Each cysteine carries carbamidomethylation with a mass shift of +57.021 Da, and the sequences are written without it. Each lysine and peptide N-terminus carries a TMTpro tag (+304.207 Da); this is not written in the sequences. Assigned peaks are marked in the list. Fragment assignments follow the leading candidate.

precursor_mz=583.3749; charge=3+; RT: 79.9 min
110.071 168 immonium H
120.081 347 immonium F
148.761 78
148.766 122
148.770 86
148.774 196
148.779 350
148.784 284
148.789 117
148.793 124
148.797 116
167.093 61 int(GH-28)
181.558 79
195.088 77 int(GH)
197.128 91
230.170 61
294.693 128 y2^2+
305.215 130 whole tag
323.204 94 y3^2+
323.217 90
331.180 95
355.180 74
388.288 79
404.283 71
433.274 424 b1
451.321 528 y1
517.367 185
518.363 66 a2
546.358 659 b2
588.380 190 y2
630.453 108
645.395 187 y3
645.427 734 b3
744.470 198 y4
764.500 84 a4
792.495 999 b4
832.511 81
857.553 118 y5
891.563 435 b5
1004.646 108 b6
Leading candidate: QIVFVLVGHK (99%)
Elemental formula: C71[13C]14H140N16[15N]4O18
Calculated monoisotopic mass: 1747.1006 Da
Precursor error: +1.3 ppm
Share of listed intensity explained: 70%
Source protein: Ras-related protein Rab-39B (RAB39B, Q96DA2)
Protein positions: 115-124
Precursor neutral mass: 1747.103 Da
Peptide ends: one end was not made by the enzyme

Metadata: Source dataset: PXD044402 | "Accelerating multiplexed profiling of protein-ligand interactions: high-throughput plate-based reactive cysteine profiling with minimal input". The specimen is from Homo sapiens. Sample details: strain: HEK293T; material: cell lysate; extract: DBIA-labelled cysteine peptides, streptavidin enrichment. The digestion used trypsin. Mass spectrometer Orbitrap Eclipse, fragmentation HCD.